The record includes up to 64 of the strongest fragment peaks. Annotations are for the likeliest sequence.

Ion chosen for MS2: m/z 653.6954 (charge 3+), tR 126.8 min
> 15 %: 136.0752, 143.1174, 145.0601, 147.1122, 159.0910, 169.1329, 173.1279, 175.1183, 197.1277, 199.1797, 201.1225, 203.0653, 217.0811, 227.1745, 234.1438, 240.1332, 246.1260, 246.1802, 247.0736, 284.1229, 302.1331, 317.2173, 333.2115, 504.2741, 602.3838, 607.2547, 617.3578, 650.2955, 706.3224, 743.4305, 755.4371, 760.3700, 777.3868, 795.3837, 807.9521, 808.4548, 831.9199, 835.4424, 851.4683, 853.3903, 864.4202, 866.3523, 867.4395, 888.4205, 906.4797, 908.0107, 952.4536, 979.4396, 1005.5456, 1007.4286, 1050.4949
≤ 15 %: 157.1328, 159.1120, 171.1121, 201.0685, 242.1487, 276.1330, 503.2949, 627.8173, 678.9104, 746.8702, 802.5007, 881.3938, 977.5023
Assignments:
ion	m/z
b2	145.0601
y1	147.1122
y3 2+	159.1120
b3-H2O	240.1332
y2	246.1802
y3	317.2173
y6	602.3838
y13 2+	678.9104
y14 2+	743.4305
y8	802.5007
y15 2+	807.9521
y15 2+ isotope	808.4548
y16 2+	851.4683
y17 2+	908.0107
Rank 1: GSLSEEAVRDLTVATIAVK
Confidence: firm, 99%
Modified residues: none | Molecular formula: C84H147N23O30 | Calculated monoisotopic mass: 1958.0684 Da | Error: -2.1 ppm | Share of listed intensity explained: 25% | Bonds covered: 10 of 18 | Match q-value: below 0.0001 | Taxon: Sparus aurata | Neutral mass: 1958.064 Da

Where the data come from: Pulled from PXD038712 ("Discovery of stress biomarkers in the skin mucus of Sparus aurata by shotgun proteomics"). Species: Sparus aurata. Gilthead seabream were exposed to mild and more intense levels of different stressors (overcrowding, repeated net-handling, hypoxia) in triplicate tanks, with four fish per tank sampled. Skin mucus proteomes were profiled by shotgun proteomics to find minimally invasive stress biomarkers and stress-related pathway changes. Digest: trypsin. Instrument | Q Exactive.